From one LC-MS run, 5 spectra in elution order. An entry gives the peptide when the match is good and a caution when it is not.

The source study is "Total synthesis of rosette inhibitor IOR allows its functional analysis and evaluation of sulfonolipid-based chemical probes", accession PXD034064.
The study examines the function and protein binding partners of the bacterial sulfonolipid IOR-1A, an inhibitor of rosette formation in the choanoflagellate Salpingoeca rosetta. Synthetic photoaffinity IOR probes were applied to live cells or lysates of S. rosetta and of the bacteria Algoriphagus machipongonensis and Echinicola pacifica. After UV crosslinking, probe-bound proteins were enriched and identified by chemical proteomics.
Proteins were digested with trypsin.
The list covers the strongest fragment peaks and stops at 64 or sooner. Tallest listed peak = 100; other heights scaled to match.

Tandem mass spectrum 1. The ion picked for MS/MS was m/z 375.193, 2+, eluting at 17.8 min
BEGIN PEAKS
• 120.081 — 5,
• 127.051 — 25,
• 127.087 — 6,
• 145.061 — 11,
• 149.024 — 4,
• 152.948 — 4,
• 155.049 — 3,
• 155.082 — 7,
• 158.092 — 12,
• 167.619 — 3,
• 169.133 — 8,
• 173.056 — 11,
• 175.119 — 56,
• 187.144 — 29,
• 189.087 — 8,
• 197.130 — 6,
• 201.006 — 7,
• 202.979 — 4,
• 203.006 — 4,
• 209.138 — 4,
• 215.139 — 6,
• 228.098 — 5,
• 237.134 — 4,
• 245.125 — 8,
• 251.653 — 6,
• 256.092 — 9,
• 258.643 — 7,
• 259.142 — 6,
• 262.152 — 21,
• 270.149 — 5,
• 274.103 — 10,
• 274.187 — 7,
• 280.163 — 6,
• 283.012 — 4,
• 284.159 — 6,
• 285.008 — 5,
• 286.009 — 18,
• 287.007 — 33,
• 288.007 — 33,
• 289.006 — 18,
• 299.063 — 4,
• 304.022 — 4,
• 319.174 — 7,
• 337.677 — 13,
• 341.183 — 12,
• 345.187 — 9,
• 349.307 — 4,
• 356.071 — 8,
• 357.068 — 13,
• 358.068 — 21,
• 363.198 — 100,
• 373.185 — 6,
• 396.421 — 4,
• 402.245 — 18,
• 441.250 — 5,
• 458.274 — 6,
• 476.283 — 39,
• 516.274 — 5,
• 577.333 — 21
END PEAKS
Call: GDTLTSR
Certainty: 0.85
Stretches of unproven order: G1-D2
Labelled peaks:
BEGIN PEAKS
• 120.081 — 5 n/a,
• 127.051 — 25 n/a,
• 127.087 — 6 n/a,
• 145.061 — 11 a2,
• 149.024 — 4 n/a,
• 152.948 — 4 n/a,
• 155.049 — 3 n/a,
• 155.082 — 7 n/a,
• 158.092 — 12 y1-NH3,
• 167.619 — 3 n/a,
• 169.133 — 8 n/a,
• 173.056 — 11 b2,
• 175.119 — 56 y1,
• 187.144 — 29 internal TL-CO,
• 189.087 — 8 internal TS,
• 197.130 — 6 internal TL-H2O,
• 201.006 — 7 n/a,
• 202.979 — 4 n/a,
• 203.006 — 4 n/a,
• 209.138 — 4 n/a,
• 215.139 — 6 internal TL,
• 228.098 — 5 n/a,
• 237.134 — 4 n/a,
• 245.125 — 8 y2-NH3,
• 251.653 — 6 n/a,
• 256.092 — 9 b3-H2O,
• 258.643 — 7 n/a,
• 259.142 — 6 n/a,
• 262.152 — 21 y2,
• 270.149 — 5 n/a,
• 274.103 — 10 b3,
• 274.187 — 7 n/a,
• 280.163 — 6 y5-H2O²⁺,
• 283.012 — 4 n/a,
• 284.159 — 6 n/a,
• 285.008 — 5 n/a,
• 286.009 — 18 n/a,
• 287.007 — 33 n/a,
• 288.007 — 33 n/a,
• 289.006 — 18 n/a,
• 299.063 — 4 n/a,
• 304.022 — 4 n/a,
• 319.174 — 7 n/a,
• 337.677 — 13 y6-H2O²⁺,
• 341.183 — 12 n/a,
• 345.187 — 9 y3-H2O,
• 349.307 — 4 n/a,
• 356.071 — 8 n/a,
• 357.068 — 13 n/a,
• 358.068 — 21 n/a,
• 363.198 — 100 y3,
• 373.185 — 6 n/a,
• 396.421 — 4 n/a,
• 402.245 — 18 n/a,
• 441.250 — 5 n/a,
• 458.274 — 6 y4-H2O,
• 476.283 — 39 y4,
• 516.274 — 5 n/a,
• 577.333 — 21 y5
END PEAKS

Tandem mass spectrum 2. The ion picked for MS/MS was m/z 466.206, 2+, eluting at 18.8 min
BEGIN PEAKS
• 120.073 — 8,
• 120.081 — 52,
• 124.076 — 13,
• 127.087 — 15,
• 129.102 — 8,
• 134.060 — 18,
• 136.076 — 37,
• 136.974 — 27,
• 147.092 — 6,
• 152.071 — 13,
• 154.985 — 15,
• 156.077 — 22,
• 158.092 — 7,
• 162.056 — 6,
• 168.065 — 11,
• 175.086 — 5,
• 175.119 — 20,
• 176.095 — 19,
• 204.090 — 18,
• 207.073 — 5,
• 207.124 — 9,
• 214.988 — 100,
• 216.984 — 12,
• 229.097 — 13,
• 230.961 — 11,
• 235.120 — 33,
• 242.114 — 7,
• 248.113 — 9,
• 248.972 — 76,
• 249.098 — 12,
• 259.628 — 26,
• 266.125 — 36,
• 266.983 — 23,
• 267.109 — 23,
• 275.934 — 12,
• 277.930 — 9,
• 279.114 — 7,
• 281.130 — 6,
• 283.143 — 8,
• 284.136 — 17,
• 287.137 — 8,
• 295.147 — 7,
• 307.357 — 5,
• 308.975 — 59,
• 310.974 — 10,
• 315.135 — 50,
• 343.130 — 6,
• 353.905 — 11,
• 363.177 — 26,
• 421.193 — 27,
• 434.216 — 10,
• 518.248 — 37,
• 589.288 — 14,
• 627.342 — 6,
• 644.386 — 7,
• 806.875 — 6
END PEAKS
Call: no confident match

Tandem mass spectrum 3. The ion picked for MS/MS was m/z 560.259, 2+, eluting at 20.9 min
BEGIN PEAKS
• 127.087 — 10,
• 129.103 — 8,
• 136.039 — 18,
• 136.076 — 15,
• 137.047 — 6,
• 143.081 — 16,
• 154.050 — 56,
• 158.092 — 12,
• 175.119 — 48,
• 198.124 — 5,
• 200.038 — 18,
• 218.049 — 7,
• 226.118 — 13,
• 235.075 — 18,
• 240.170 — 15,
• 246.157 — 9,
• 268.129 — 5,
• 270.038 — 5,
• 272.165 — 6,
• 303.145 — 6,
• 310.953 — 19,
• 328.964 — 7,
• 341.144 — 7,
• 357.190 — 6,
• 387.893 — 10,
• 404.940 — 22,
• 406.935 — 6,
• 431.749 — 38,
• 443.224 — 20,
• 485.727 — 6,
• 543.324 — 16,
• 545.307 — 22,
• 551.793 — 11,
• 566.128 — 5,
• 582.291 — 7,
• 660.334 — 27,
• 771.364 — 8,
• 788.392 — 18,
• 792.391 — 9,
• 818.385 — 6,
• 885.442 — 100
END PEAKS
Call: SM[Oxidation]PQDLQER
Certainty: 0.90
Stretches of unproven order: S1-M2, L6-E8
Labelled peaks:
BEGIN PEAKS
• 127.087 — 10 n/a,
• 129.103 — 8 n/a,
• 136.039 — 18 n/a,
• 136.076 — 15 n/a,
• 137.047 — 6 n/a,
• 143.081 — 16 n/a,
• 154.050 — 56 n/a,
• 158.092 — 12 y1-NH3,
• 175.119 — 48 y1,
• 198.124 — 5 internal PQ-CO,
• 200.038 — 18 n/a,
• 218.049 — 7 n/a,
• 226.118 — 13 internal PQ,
• 235.075 — 18 b2,
• 240.170 — 15 n/a,
• 246.157 — 9 n/a,
• 268.129 — 5 b3-CH4SO,
• 270.038 — 5 n/a,
• 272.165 — 6 n/a,
• 303.145 — 6 n/a,
• 310.953 — 19 n/a,
• 328.964 — 7 n/a,
• 341.144 — 7 internal PQD,
• 357.190 — 6 n/a,
• 387.893 — 10 n/a,
• 404.940 — 22 n/a,
• 406.935 — 6 n/a,
• 431.749 — 38 n/a,
• 443.224 — 20 y7²⁺,
• 485.727 — 6 n/a,
• 543.324 — 16 n/a,
• 545.307 — 22 y4,
• 551.793 — 11 n/a,
• 566.128 — 5 n/a,
• 582.291 — 7 internal PQDLQ,
• 660.334 — 27 y5,
• 771.364 — 8 y6-NH3,
• 788.392 — 18 y6,
• 792.391 — 9 n/a,
• 818.385 — 6 n/a,
• 885.442 — 100 y7
END PEAKS

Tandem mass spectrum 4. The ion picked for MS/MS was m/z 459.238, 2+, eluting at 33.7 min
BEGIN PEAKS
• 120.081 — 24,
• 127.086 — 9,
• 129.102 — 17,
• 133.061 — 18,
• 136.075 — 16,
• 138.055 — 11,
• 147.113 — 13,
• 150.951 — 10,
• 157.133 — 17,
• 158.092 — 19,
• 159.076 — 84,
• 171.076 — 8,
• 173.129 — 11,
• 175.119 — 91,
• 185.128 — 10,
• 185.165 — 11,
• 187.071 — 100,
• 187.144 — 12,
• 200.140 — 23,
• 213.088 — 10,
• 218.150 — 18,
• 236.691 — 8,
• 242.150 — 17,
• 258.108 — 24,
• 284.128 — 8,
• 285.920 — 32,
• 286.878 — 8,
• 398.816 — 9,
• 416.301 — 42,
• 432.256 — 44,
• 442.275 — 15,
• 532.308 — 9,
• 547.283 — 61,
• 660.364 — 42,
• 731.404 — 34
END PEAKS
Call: DAAIDSVAR
Certainty: 0.90
Stretches of unproven order: D1-A2, S6-A8
Labelled peaks:
BEGIN PEAKS
• 120.081 — 24 n/a,
• 127.086 — 9 n/a,
• 129.102 — 17 n/a,
• 133.061 — 18 n/a,
• 136.075 — 16 n/a,
• 138.055 — 11 n/a,
• 147.113 — 13 n/a,
• 150.951 — 10 n/a,
• 157.133 — 17 internal AI-CO,
• 158.092 — 19 y1-NH3,
• 159.076 — 84 a2,
• 171.076 — 8 n/a,
• 173.129 — 11 n/a,
• 175.119 — 91 y1,
• 185.128 — 10 internal AI,
• 185.165 — 11 n/a,
• 187.071 — 100 b2,
• 187.144 — 12 n/a,
• 200.140 — 23 n/a,
• 213.088 — 10 n/a,
• 218.150 — 18 n/a,
• 236.691 — 8 n/a,
• 242.150 — 17 n/a,
• 258.108 — 24 b3,
• 284.128 — 8 n/a,
• 285.920 — 32 n/a,
• 286.878 — 8 n/a,
• 398.816 — 9 n/a,
• 416.301 — 42 n/a,
• 432.256 — 44 y4,
• 442.275 — 15 n/a,
• 532.308 — 9 n/a,
• 547.283 — 61 y5,
• 660.364 — 42 y6,
• 731.404 — 34 y7
END PEAKS

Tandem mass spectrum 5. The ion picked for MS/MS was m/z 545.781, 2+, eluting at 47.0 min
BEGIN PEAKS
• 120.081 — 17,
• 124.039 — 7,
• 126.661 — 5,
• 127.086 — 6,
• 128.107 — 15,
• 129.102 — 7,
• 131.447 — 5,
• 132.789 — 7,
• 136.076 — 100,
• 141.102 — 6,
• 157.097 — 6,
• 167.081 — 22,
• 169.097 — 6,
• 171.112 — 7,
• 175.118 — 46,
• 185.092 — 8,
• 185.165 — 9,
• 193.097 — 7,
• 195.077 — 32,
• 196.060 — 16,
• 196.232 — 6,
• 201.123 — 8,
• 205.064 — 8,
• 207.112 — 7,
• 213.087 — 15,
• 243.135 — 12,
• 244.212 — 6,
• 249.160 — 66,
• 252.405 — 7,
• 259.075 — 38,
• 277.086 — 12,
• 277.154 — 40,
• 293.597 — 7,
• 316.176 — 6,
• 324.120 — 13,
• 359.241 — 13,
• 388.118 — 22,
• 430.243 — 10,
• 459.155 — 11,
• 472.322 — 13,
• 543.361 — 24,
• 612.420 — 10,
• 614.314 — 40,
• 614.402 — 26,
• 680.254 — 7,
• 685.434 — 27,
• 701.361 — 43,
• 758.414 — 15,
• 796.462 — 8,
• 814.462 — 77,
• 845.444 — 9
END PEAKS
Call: EM[Oxidation]EAAALLAR
Certainty: 0.98
Stretches of unproven order: E1-M2, L8-A9
Labelled peaks:
BEGIN PEAKS
• 120.081 — 17 n/a,
• 124.039 — 7 n/a,
• 126.661 — 5 n/a,
• 127.086 — 6 n/a,
• 128.107 — 15 n/a,
• 129.102 — 7 n/a,
• 131.447 — 5 n/a,
• 132.789 — 7 n/a,
• 136.076 — 100 n/a,
• 141.102 — 6 n/a,
• 157.097 — 6 n/a,
• 167.081 — 22 n/a,
• 169.097 — 6 n/a,
• 171.112 — 7 n/a,
• 175.118 — 46 y1,
• 185.092 — 8 n/a,
• 185.165 — 9 n/a,
• 193.097 — 7 n/a,
• 195.077 — 32 n/a,
• 196.060 — 16 n/a,
• 196.232 — 6 n/a,
• 201.123 — 8 n/a,
• 205.064 — 8 n/a,
• 207.112 — 7 n/a,
• 213.087 — 15 b2-CH4SO,
• 243.135 — 12 n/a,
• 244.212 — 6 n/a,
• 249.160 — 66 n/a,
• 252.405 — 7 n/a,
• 259.075 — 38 b2-H2O,
• 277.086 — 12 b2,
• 277.154 — 40 n/a,
• 293.597 — 7 n/a,
• 316.176 — 6 n/a,
• 324.120 — 13 n/a,
• 359.241 — 13 y3,
• 388.118 — 22 b3-H2O,
• 430.243 — 10 n/a,
• 459.155 — 11 b4-H2O,
• 472.322 — 13 y4,
• 543.361 — 24 y5,
• 612.420 — 10 n/a,
• 614.314 — 40 n/a,
• 614.402 — 26 y6,
• 680.254 — 7 n/a,
• 685.434 — 27 y7,
• 701.361 — 43 n/a,
• 758.414 — 15 n/a,
• 796.462 — 8 y8-H2O,
• 814.462 — 77 y8,
• 845.444 — 9 n/a
END PEAKS